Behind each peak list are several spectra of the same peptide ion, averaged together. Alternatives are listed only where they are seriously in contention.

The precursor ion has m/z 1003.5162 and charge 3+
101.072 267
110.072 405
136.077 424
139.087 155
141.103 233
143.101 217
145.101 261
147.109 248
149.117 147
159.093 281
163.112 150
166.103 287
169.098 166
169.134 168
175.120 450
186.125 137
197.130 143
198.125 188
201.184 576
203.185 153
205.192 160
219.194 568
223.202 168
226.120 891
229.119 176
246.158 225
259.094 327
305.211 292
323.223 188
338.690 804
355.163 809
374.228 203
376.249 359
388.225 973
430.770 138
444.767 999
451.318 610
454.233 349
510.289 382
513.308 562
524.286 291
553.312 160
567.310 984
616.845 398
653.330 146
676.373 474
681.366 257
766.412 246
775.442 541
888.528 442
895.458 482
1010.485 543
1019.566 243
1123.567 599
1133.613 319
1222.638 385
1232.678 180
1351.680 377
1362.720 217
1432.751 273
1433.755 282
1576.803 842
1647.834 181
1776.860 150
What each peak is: 101.072: Q immonium; 110.072: H immonium; 136.077: Y immonium; 141.103: internal-AP-CO; 169.098: internal-AP; 175.120: y1; 198.125: internal-PQ-CO; 226.120: internal-PQ; 229.119: internal-VE; 305.211: cleaved tag; 338.690: b3 2+; 355.163: internal-PQE; 376.249: b1; 388.225: b4 2+; 444.767: b5 2+; 454.233: internal-PQEV; 510.289: b6 2+; 513.308: b2; 524.286: y4; 567.310: b7 2+; 616.845: b8 2+; 653.330: y5; 676.373: b3; 681.366: b9 2+; 766.412: y6; 775.442: b4; 888.528: b5; 895.458: y7; 1010.485: y8; 1019.566: b6; 1123.567: y9; 1133.613: b7; 1222.638: y10; 1232.678: b8; 1351.680: y11; 1432.751: b10; 1433.755: b10 M+1; 1576.803: y13; 1647.834: y14; 1776.860: y15
Peptide matches: {"(itraq8)-AHYVLMNVEAPQEVIDELETTFR": "very strong"}
Modified residues: an iTRAQ 8-plex tag on the N-terminus; Intensity explained: 75%; Bonds covered: 19 of 22; Organism: Escherichia coli

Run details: In terms of species, the sample is from Escherichia coli. The technique used to fragment the peptides was HCD.